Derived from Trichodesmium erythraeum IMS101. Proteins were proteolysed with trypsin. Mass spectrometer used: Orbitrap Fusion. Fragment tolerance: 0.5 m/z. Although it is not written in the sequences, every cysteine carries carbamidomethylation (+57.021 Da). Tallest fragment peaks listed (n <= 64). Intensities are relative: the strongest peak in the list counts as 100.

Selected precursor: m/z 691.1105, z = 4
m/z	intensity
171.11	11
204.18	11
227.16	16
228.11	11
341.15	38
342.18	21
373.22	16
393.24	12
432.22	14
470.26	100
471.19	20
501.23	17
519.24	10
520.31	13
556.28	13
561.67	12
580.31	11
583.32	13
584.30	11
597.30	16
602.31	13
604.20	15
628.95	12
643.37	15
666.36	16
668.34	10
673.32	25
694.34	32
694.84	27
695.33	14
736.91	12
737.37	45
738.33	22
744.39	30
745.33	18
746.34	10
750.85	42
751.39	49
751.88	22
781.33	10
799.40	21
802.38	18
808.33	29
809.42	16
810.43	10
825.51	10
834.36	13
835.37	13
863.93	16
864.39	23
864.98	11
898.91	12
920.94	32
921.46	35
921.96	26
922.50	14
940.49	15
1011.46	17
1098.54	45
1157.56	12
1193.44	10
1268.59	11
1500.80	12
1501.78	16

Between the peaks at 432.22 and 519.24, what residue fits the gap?
The two peaks differ by 87.02; this matches serine (S), residue mass 87.03.

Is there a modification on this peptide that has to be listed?
Modified: yes (oxidation on M21).

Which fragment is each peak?
204.18 y2+ +GK | 432.22 y4+ +VE | 519.24 y5+ +S | 666.36 y6+ +M[Oxidation] | 737.37 y7+ +A | 808.33 y8+ +A | 921.46 y9+ +I | 802.38 y15++ | 171.11 b2+ +VA | 556.28 b5+ +QQE | 781.33 b7+ +KP | 580.31 b11++ | 694.34 b13++ +ID | 1500.80 b14+ +L | 751.39 b14++ | 799.40 b15++ +P | 863.93 b16++ +E | 920.94 b17++ +N | 501.23 y5-H2O+ or b14+++ | 738.33 y7+ isotope | 809.42 y8+ isotope

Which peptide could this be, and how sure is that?
VAQQEKPGAIHIDLPENIAAM[Oxidation]SVEGK, 99%

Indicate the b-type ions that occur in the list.
b2, b5, b7, b11, b13, b14, b15, b16 and b17.